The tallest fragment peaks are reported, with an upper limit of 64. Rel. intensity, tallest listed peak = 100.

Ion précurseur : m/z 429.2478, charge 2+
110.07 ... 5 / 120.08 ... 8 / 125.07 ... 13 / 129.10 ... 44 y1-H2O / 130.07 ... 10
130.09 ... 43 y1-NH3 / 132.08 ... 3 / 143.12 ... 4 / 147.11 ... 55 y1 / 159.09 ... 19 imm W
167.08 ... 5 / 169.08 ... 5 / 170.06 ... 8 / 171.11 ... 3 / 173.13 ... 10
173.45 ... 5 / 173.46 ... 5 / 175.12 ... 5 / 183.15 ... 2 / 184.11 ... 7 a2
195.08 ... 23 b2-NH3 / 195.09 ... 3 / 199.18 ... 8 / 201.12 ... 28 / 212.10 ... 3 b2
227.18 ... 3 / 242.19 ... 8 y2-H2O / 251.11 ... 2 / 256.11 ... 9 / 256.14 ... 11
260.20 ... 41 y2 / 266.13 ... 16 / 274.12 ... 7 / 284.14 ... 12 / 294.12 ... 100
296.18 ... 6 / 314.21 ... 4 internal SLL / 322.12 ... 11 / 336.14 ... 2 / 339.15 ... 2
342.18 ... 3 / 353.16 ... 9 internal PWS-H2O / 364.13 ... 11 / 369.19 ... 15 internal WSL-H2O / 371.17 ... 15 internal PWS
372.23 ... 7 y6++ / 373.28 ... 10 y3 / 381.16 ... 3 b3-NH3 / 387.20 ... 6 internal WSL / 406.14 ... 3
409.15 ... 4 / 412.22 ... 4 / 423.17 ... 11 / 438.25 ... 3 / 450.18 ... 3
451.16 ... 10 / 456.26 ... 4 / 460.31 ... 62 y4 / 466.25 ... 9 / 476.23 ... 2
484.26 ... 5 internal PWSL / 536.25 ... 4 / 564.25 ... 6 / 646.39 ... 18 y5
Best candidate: NPWSLLK [high, 85%]; else NPWSILK [very low, 15%]
The I/L forms fit the peaks equally well.
Modified residues: none; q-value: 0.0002; Species: Fusobacterium nucleatum; Residues whose order the peaks leave open: none

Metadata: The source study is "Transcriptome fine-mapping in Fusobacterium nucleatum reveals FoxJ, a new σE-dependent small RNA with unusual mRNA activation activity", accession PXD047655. Derived from Fusobacterium nucleatum subsp. nucleatum ATCC 23726. Sample details: strain: ATCC 23726; material: cells; genome: NZ_CP028109.1. Proteins were digested with trypsin. For these measurements the instrument was Orbitrap Fusion and fragmentation was done by HCD.